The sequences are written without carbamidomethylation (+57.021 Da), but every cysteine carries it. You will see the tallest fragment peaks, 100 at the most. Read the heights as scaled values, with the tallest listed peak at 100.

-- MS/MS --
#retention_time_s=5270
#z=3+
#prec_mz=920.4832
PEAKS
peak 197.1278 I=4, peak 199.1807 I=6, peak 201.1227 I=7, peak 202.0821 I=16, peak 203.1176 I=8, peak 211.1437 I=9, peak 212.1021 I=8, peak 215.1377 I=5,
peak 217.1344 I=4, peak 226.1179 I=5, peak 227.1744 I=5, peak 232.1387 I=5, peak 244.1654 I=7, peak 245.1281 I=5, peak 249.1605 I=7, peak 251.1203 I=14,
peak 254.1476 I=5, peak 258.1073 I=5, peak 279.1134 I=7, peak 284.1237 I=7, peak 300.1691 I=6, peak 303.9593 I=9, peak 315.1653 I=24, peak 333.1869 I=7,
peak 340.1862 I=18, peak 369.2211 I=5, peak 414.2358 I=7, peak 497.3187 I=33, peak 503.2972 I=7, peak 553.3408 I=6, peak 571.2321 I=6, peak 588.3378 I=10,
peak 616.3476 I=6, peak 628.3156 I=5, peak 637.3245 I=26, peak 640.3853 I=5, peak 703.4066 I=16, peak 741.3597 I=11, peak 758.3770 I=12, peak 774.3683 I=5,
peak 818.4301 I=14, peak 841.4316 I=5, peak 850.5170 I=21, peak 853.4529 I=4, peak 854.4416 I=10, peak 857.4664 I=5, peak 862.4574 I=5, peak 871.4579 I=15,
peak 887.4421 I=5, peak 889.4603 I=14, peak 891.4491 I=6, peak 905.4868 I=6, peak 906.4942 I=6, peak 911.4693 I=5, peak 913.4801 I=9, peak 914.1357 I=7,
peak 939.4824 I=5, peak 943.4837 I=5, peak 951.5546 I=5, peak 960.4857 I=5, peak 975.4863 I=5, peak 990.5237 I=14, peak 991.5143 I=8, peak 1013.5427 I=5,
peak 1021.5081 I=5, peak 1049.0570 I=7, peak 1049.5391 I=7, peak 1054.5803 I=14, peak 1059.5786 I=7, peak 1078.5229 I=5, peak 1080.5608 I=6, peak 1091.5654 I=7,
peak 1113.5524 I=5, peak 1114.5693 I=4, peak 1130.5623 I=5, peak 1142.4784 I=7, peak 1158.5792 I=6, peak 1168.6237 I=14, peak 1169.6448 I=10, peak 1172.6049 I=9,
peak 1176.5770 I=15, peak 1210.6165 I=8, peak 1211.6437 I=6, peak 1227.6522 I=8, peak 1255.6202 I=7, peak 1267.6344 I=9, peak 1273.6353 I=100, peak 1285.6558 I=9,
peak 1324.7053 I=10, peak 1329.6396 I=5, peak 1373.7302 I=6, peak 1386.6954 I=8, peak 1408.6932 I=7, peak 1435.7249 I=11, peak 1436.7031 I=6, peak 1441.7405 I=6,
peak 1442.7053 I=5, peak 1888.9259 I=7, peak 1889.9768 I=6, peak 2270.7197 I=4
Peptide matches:
1) SNLVGMGVIPLEYLPGETADSLGLTGR: 99%
Intensity explained: 42%; Bond coverage: 15 of 26; Taxon: Mus musculus; Neutral mass: 2758.428 Da; Order not fixed by the main ion series: S1-N2, G5-V8, P10-Y13, G16-E17, S21-L22, G23-L24, G26-R27
Labelled peaks: 202.0821 (b2); 232.1387 (y2); 284.1237 (internal PGE); 315.1653 (b3); 333.1869 (y3); 340.1862 (internal PLE); 414.2358 (b4); 503.2972 (y5); 571.2321 (internal PGETAD); 628.3156 (y13-H2O++); 637.3245 (y13++); 703.4066 (y7); 741.3597 (b8-NH3); 758.3770 (b8); 818.4301 (y8); 853.4529 (b9-H2O); 854.4416 (b9-NH3); 871.4579 (b9); 887.4421 (y17-H2O++); 889.4603 (y9); 990.5237 (y10); 1158.5792 (y12-H2O); 1176.5770 (y12); 1255.6202 (y13-H2O); 1273.6353 (y13); 1373.7302 (b13); 1386.6954 (y14)

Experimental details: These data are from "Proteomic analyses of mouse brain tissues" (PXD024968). Sample from Mus musculus. Proteolysis: trypsin. Instrument: Q Exactive HF; fragmentation: HCD.